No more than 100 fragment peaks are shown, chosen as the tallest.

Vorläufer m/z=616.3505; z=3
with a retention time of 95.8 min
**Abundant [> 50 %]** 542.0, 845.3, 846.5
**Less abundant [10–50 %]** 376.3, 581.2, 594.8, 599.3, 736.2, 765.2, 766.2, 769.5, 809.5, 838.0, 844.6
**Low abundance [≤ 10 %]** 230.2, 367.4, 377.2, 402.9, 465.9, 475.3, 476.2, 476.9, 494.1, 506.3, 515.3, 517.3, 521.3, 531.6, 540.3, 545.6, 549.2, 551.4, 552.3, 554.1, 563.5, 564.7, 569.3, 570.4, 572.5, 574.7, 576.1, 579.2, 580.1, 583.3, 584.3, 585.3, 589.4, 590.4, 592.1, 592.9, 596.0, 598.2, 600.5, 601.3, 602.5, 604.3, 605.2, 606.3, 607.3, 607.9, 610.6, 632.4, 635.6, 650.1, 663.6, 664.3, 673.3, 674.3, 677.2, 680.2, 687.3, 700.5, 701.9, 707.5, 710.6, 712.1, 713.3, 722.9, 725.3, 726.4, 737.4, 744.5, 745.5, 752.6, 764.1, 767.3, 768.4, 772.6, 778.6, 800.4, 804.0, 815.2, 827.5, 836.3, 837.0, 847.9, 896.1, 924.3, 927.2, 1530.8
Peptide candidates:
1. [+229.1629]-SGFEDMFAK[+229.1629]K[+229.1629] (99%)
PTMs: a TMT 6/10/11-plex tag on the N-terminus, a TMT 6/10/11-plex tag on K9 and a TMT 6/10/11-plex tag on K10; Molecular formula: C76[13C]12H138N15[15N]3O22S; Calculated mass: 1846.0267 Da; Precursor error: +1.6 ppm; Cleavages seen: 5 of 9; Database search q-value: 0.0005; Protein match: E3 SUMO-protein ligase RanBP2 (RANBP2, P49792); Residues: 1534-1543; Residues whose order the peaks leave open: G2-F3, M6-K9
Identified fragments:
m/z 376.3: y1
m/z 542.0: y5++
m/z 599.3: y6++
m/z 1530.8: y9
m/z 521.3: b3
m/z 650.1: b4
m/z 765.2: b5
m/z 736.2: b9++
m/z 610.6: precursor-H2O+++
m/z 377.2: y1 isotope
m/z 766.2: b5 isotope

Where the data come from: The sample was taken from Homo sapiens. Proteolysis: trypsin. The instrument was Orbitrap Fusion, and the fragmentation method was CID. Fragments were measured at unit resolution, so match them within 0.5 m/z.